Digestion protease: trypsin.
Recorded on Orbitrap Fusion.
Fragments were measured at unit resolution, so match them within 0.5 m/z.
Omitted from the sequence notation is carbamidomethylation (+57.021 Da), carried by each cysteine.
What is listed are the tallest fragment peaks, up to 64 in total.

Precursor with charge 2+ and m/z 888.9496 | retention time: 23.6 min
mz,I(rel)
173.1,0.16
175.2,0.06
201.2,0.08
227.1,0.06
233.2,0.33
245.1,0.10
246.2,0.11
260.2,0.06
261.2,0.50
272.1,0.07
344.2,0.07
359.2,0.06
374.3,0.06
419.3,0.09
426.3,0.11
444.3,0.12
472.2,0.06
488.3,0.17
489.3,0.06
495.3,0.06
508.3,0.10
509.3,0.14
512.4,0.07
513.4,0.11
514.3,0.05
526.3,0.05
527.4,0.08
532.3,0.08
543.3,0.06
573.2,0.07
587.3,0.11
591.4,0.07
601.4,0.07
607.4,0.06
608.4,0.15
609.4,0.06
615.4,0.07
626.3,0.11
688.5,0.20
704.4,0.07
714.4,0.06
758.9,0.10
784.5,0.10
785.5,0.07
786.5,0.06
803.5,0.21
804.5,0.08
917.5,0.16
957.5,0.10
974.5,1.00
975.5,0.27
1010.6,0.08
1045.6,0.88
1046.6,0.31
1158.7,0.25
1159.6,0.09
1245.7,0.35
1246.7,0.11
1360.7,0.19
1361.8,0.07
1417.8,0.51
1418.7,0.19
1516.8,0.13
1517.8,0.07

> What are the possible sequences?
IFVGDSLAGNDTVNQAR
Certainty: secure

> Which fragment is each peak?
175.2 → y1
233.2 → a2
246.2 → y2
261.2 → b2
374.3 → y3
488.3 → y4
489.3 → y4 iso1
532.3 → b5
587.3 → y5
591.4 → a6
601.4 → b6-H2O
688.5 → y6
704.4 → a7
714.4 → b7-H2O
758.9 → y15++
803.5 → y7 or b8
917.5 → y8
957.5 → b10-NH3 or y9-NH3
974.5 → y9
975.5 → y9 iso1
1045.6 → y10
1046.6 → y10 iso1
1158.7 → y11
1159.6 → y11 iso1
1245.7 → y12
1246.7 → y12 iso1
1360.7 → y13
1361.8 → y13 iso1
1417.8 → y14
1418.7 → y14 iso1
1516.8 → y15
1517.8 → y15 iso1

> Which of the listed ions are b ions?
b2 and b5.

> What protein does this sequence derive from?
Signal recognition particle receptor FtsY (ftsY, A9A593), residues 222 to 238.